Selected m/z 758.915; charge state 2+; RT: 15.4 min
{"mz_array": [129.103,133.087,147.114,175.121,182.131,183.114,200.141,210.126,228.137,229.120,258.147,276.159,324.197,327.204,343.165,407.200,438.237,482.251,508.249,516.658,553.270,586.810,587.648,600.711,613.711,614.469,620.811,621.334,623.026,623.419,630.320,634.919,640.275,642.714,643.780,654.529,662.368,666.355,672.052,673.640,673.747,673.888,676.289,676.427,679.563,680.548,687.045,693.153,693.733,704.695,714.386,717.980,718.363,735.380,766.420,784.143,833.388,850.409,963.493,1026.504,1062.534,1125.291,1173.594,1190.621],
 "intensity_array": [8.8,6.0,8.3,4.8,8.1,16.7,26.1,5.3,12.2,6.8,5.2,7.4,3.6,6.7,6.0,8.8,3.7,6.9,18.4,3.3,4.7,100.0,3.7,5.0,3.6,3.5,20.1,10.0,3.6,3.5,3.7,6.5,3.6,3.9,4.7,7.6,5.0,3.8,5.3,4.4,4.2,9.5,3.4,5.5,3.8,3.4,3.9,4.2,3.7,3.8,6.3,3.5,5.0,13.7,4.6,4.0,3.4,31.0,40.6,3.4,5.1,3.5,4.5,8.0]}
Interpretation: GLRQVLDNLTMEK (0.90)
Molecular formula: C64H113N19O21S; Monoisotopic mass: 1515.8079 Da; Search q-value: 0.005; Taxon: Homo sapiens; Neutral mass: 1515.815 Da
Interpreted peaks:
129.103 y1-H2O+
147.114 y1+
200.141 int. QV-CO
228.137 int. QV
229.120 int. LD
258.147 y2-H2O+
276.159 y2+
343.165 int. LDN
407.200 y3+
482.251 y8++
508.249 y4+
586.810 y10-H2O++
621.334 y5+
735.380 y6+
833.388 y7-NH3+
850.409 y7+
963.493 y8+
1173.594 y10-NH3+
1190.621 y10+

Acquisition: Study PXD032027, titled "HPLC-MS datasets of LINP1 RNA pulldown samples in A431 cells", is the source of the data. This one is from Homo sapiens. Conditions of this sample: strain: A431; extract: RNA pulldown, in-gel tryptic digest. Enzymatic digestion was performed using trypsin. Mass spectrometer: Orbitrap Fusion. Fragmentation method: HCD.